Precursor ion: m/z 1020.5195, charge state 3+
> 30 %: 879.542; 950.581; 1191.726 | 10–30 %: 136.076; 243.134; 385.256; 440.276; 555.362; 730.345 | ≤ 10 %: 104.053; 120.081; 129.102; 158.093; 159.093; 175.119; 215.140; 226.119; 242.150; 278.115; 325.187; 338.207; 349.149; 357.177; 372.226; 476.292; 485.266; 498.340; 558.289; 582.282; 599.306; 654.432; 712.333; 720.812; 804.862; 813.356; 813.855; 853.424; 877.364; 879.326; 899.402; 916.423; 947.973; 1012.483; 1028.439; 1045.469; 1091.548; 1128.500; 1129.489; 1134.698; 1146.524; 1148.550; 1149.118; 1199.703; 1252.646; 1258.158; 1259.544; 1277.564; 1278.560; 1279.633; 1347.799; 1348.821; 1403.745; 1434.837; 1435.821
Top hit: ELLENMWETMYNASGVGLAAPQVGLPLR
Match confidence: 0.99
Alternatives: n/a
Molecular formula: C136H215N35O41S2
Precursor mass error: +3.6 ppm
Backbone bonds with an ion: 19 of 27
From protein: Peptide deformylase (def, F0RFG8)
Location: 29-56
Taxon: Cellulophaga lytica
Observed mass: 3058.537 Da
Stretches of unproven order: E1-L2, L3-E4, Y11-A13, G15-V16, L18-A19, P21-Q22, P26-L27
Explained peaks: 175.119 y1, 385.256 y3, 498.340 y4, 555.362 y5, 654.432 y6, 879.542 y8, 440.276 y8++, 950.581 y9, 1134.698 y11, 1191.726 y12, 1347.799 y14, 1434.837 y15, 243.134 b2, 485.266 b4, 599.306 b5, 730.345 b6, 916.423 b7, 1045.469 b8, 1146.524 b9, 1277.564 b10, 158.093 y1-NH3, 1279.633 y24-NH3++, 338.207 b3-H2O, 582.282 b5-NH3, 712.333 b6-H2O, 899.402 b7-NH3, 1028.439 b8-NH3, 1128.500 b9-H2O, 1129.489 b9-NH3, 1259.544 b10-H2O, 215.140 a2, 226.119 internal-PQ, 242.150 internal-GLA, 278.115 internal-YN, 325.187 internal-PQV, 349.149 internal-YNA, 357.177 internal-LEN, 104.053 Imm-M, 136.076 Imm-Y, 159.093 Imm-W, 1278.560 b10 13C

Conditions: The study covers Cellulophaga lytica and Pseudosulfitobacter pseudonitzschiae. Conditions of this sample: material: cells from agar colonies; medium: RMAR agar (1.2% agar). Peptides were produced with trypsin as the protease. Fragmentation by HCD; spectra measured on Orbitrap Exploris 480.